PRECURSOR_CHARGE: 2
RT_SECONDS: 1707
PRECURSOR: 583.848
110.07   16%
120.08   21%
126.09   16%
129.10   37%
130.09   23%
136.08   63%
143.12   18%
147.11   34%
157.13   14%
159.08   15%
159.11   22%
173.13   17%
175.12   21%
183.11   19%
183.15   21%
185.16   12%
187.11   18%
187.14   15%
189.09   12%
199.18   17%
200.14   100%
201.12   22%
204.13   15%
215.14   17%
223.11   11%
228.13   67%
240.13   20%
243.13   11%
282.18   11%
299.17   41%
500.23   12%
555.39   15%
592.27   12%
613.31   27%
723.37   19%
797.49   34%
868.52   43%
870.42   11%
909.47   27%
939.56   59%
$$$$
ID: NLAAGANPIVVK
Confidence: probable
Other possibilities: none close
Mods: none; Elemental formula: C52H91N15O15; Share of listed intensity explained: 45%; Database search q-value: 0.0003; Precursor neutral mass: 1165.681 Da; Order not fixed by the main ion series: N1-L2, G5-N7, P8-V11
Annotation:
147.11  y1
555.39  y5
797.49  y8
868.52  y9
939.56  y10
228.13  b2
299.17  b3
129.10  y1-H2O
130.09  y1-NH3
200.14  a2

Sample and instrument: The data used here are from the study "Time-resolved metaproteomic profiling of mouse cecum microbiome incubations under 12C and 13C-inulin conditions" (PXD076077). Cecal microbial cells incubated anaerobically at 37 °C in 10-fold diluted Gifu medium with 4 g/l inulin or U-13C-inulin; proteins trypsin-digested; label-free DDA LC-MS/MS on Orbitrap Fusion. Digestion of the proteins employed trypsin. Mass spectrometer Orbitrap Fusion, fragmentation HCD.